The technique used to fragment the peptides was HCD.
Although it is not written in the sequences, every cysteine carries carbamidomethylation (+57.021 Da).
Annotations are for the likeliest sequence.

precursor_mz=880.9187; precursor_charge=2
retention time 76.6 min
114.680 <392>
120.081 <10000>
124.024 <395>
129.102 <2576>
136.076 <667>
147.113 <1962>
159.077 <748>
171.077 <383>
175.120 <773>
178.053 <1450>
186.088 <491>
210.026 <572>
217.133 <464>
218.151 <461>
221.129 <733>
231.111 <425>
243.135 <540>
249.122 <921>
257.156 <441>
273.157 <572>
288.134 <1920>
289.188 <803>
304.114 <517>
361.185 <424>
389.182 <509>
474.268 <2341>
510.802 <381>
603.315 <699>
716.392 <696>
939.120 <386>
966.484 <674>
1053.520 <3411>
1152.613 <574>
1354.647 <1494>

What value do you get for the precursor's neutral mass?
The calculation (m/z − 1.00728) × 2 returns 1759.823 Da.

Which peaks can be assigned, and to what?
120.081 = Imm-F, 129.102 = y(1)-H2O, 136.076 = Imm-Y, 147.113 = y(1), 159.077 = b(2), 186.088 = int. GQ, 218.151 = y(2), 221.129 = int. TF-CO, 231.111 = int. TF-H2O, 243.135 = int. LE, 249.122 = int. TF, 288.134 = b(3)-H2O, 289.188 = y(3), 304.114 = int. TSD, 389.182 = b(4)-H2O, 474.268 = y(5), 603.315 = y(6), 716.392 = y(7), 966.484 = y(9), 1053.520 = y(10), 1354.647 = y(13)

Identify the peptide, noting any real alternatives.
GTFTSDVSSYLEGQAAK (99%)

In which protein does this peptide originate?
Pro-glucagon (GCG, P01275), residues 101 to 117.